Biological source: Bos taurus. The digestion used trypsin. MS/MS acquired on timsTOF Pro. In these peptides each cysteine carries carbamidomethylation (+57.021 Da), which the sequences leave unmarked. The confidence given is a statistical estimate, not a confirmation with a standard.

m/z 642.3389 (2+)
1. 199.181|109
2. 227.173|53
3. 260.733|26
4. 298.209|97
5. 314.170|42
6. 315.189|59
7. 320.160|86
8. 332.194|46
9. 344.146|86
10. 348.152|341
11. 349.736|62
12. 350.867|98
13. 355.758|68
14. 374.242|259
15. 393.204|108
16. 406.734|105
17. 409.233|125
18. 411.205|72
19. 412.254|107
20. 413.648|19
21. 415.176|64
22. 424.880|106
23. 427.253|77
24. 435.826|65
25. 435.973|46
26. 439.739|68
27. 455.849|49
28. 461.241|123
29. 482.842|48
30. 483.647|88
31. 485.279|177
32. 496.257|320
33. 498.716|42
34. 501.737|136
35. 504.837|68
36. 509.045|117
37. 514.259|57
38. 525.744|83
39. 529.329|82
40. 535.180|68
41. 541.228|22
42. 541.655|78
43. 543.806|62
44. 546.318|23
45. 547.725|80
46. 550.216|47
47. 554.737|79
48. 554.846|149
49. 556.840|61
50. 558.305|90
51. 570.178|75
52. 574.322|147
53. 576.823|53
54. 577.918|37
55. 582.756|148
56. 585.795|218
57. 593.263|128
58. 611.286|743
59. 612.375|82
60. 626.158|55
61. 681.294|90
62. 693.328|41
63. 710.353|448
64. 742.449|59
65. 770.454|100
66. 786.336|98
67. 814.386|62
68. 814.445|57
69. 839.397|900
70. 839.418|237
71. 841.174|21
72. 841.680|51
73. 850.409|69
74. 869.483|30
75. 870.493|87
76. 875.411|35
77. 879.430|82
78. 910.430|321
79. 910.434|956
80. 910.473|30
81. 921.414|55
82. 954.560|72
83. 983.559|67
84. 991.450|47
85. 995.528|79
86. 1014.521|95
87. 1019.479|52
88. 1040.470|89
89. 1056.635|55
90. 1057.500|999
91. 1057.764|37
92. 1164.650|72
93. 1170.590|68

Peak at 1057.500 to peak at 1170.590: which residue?
The gap is 113.090, which matches leucine or isoleucine (L/I), residue mass 113.084.

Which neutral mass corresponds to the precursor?
Result 1282.663 Da; calc: (m/z − 1.00728) × 2.

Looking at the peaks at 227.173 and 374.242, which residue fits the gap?
Subtraction gives 147.069, which matches the residue mass of phenylalanine (F) (147.068).

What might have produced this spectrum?
ILFAEVDSHPR
Est. probability: 99%
Alternatives: n/a

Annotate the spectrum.
199.18 [a2], 227.17 [b2], 332.19 [internal-LFA], 344.15 [internal-EVD], 348.15 [internal-FAE], 374.24 [b3], 409.23 [y3], 496.26 [y4], 574.32 [b5], 585.80 [y10^2], 611.29 [y5], 693.33 [y6-17], 710.35 [y6], 839.40 [y7], 910.43 [y8], 1040.47 [y9-17], 1057.50 [y9], 1170.59 [y10]

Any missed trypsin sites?
Zero.